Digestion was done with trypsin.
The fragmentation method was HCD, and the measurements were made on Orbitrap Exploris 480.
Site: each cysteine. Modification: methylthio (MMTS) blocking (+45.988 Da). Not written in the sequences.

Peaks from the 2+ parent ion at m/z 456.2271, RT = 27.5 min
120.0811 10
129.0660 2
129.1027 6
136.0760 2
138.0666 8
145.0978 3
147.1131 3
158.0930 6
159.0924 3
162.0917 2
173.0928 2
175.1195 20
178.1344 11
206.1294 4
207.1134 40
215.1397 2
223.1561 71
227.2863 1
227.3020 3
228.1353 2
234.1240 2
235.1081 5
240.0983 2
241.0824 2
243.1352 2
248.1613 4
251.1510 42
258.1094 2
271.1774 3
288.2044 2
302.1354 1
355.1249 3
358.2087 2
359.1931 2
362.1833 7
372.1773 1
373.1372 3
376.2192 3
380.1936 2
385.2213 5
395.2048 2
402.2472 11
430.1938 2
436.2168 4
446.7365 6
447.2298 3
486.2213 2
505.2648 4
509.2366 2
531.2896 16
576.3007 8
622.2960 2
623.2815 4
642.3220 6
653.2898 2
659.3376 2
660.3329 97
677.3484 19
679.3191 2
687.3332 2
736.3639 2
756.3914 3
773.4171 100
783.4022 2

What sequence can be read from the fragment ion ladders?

The precursor's neutral mass is 910.440 Da, given m/z 456.2271 and charge 2+.

Starting from water plus a proton (19.018), the y series reads from the C-terminus:
y1 147.1131: +128.0953 = K
y2 248.1613: +101.0482 = T
y3 376.2192: +128.0579 = Q
y4 505.2648: +129.0456 = E
y5 576.3007: +71.0359 = A
y6 677.3484: +101.0477 = T
The last y ion falls 234.10 short of MH+, which corresponds to a mass that would fit A + Y, or F + S, or H + P

Partial sequence: [234.10 Da]TAEQTK.

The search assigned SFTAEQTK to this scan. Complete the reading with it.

234.10 Da is SF, whose residues add up to 234.100.
The whole peptide comes to 910.440 Da, against 910.440 measured.

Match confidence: 0.99
Identified fragments: 120.08 is imm. F | 129.10 is y1-H2O | 147.11 is y1 | 207.11 is a2 | 235.11 is b2 | 248.16 is y2 | 302.14 is int(TAE) | 358.21 is y3-H2O | 359.19 is y3-NH3 | 376.22 is y3 | 430.19 is int(TAEQ) | 505.26 is y4 | 576.30 is y5 | 659.34 is y6-H2O | 677.35 is y6